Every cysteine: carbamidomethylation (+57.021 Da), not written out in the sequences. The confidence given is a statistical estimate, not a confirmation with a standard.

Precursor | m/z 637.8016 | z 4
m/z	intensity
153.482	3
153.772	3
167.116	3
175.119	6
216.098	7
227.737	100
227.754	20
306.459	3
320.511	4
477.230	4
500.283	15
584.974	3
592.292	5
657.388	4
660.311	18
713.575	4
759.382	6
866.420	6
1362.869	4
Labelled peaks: 175.119 [y1+ +R], 500.283 [y4+ +PVE], 660.311 [y5+ +C], 759.382 [y6+ +V], 216.098 [b2+ +SQ]
Matches:
  SQMIYEIIDNSQGFYVCPVER: good, 90%
PTMs: only the fixed ones; Formula: C112H170N28O36S2; Precursor mass error: -0.0 ppm; Matched intensity: 24%; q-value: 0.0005

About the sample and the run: Digested with trypsin. Precursors were fragmented using HCD.